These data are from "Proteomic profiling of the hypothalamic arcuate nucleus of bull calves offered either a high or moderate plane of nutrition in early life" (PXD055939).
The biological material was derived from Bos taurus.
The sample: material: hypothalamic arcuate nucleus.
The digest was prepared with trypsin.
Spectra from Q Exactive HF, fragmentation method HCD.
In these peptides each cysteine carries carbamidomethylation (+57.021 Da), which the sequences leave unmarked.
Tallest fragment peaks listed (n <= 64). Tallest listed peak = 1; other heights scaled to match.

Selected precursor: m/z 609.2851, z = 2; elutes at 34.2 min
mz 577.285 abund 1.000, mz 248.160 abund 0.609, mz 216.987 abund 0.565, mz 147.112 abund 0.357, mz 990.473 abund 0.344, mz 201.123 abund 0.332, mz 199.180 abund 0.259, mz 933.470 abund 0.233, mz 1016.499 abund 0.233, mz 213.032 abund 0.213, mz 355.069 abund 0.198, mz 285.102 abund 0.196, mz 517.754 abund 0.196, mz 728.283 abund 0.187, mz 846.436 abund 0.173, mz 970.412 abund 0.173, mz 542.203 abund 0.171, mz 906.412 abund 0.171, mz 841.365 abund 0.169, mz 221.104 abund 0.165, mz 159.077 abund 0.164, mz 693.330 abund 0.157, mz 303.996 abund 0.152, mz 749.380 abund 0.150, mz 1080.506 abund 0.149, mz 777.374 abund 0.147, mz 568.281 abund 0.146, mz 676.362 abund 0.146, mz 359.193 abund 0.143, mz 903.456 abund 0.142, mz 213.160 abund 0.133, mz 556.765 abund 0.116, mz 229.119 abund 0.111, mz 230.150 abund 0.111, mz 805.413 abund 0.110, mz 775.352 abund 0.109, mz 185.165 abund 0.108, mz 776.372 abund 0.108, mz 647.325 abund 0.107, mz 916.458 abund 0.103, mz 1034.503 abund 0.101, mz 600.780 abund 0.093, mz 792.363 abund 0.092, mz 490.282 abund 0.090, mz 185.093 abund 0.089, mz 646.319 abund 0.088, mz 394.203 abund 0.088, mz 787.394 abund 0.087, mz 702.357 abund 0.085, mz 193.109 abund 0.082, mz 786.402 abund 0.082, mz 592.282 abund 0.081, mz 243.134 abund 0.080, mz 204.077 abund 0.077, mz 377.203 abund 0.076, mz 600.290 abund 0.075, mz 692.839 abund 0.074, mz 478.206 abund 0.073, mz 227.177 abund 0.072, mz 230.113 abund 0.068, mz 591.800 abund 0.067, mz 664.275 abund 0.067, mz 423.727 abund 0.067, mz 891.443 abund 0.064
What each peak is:
147.112: y(1)
221.104: b(2)-CH4SO
230.150: y(2)-H2O
248.160: y(2)
285.102: b(2)
359.193: y(3)-H2O
377.203: y(3)
394.203: y(6)-H2O++
478.206: b(4)-CH4SO
490.282: y(4)
542.203: b(4)
577.285: prec-CH4SO++
600.780: prec-NH3++
676.362: y(5)
728.283: b(5)
787.394: y(6)-H2O
805.413: y(6)
841.365: b(6)
906.412: b(7)-CH4SO
933.470: y(7)
970.412: b(7)
1016.499: y(8)-CH4SO
1080.506: y(8)
Leading candidate: HM(+15.99)QEWLETK 99%
Modifications: oxidation on M2; Calculated mass: 1216.5547 Da; Mass error: +0.8 ppm; Matched intensity: 46%; Bond coverage: 8 of 8; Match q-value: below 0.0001; From protein: Acylphosphatase-1 (ACYP1, P41500); Location: 63-71; Protein's organism: Bos taurus; Measured neutral mass: 1216.556 Da; Residues the ladder does not order: none